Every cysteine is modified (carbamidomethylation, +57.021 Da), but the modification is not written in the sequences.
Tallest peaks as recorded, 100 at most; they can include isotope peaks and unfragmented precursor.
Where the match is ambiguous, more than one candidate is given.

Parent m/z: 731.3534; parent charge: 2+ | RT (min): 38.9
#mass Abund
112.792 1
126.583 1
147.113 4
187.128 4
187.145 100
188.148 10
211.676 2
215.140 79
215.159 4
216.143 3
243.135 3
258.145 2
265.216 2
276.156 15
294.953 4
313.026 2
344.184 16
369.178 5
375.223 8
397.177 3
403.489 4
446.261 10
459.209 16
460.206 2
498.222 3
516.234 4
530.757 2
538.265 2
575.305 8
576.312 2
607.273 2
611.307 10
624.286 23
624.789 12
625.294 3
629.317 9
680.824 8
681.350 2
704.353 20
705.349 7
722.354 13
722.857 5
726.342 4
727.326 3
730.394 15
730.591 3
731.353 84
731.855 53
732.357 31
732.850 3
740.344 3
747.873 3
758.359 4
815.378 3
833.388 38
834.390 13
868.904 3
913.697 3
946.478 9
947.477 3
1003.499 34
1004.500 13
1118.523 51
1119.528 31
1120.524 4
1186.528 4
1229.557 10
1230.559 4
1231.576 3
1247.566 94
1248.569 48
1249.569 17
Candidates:
1. TLEDGLEEEAVEK, firm, 99%
Error: +2.7 ppm | Bonds covered: 12 of 12 | Measured neutral mass: 1460.692 Da
Identified fragments: 147.113 y1 | 187.145 a2 | 188.148 a2 13C | 215.140 b2 | 216.143 b2 13C | 243.135 int(LE) | 258.145 y2-H2O | 276.156 y2 | 344.184 b3 | 375.223 y3 | 446.261 y4 | 459.209 b4 | 498.222 b5-H2O | 516.234 b5 | 575.305 y5 | 576.312 y5 13C | 611.307 b6-H2O | 624.286 y11++ | 624.789 y11++ 13C | 625.294 y11++ 13C2 | 629.317 b6 | 680.824 y12++ | 704.353 y6 | 722.354 precursor-H2O++ | 722.857 precursor-H2O++ 13C | 731.353 precursor++ | 731.855 precursor++ 13C | 732.357 precursor++ 13C2 | 740.344 b7-H2O | 758.359 b7 | 815.378 y7-H2O | 833.388 y7 | 834.390 y7 13C | 946.478 y8 | 947.477 y8 13C | 1003.499 y9 | 1004.500 y9 13C | 1118.523 y10 | 1119.528 y10 13C | 1120.524 y10 13C2 | 1229.557 y11-H2O | 1230.559 y11-H2O 13C | 1247.566 y11 | 1248.569 y11 13C | 1249.569 y11 13C2

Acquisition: Derived from Homo sapiens. Frag. method: HCD.